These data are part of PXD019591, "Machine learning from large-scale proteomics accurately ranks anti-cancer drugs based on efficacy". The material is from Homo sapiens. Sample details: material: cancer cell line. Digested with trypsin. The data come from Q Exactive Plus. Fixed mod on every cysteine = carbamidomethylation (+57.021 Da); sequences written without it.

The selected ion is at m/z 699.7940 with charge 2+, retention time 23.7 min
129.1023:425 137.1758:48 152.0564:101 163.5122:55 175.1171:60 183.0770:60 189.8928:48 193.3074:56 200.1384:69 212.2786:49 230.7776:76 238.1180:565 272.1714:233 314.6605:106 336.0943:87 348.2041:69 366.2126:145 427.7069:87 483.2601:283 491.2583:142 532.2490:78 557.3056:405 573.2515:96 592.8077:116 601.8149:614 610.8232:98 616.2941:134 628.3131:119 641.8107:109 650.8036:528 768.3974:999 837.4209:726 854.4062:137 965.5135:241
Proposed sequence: S[+79.9663]PAKS[+79.9663]PNPSTPR (confidence 0.99)
PTMs: phosphorylation on S1 and phosphorylation on S5
Calculated mass: 1397.5742 Da
Error: -0.5 ppm
Explained intensity: 64%
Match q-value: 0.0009
Taxon: Homo sapiens
Measured neutral mass: 1397.573 Da
Stretches of unproven order: P2-A3, K4-S5, P6-N7, P8-T10
Annotated peaks: 768.40 (y7), 837.42 (y8-H3PO4), 238.12 (b3-H3PO4), 650.80 (precursor-H3PO4^2), 557.31 (y5), 483.26 (y9-H3PO4^2), 965.51 (y9-H3PO4), 272.17 (y2), 366.21 (b4-H3PO4), 616.29 (y11^2), 336.09 (b3), 532.25 (y9^2), 200.14 (int. AK), 175.12 (y1)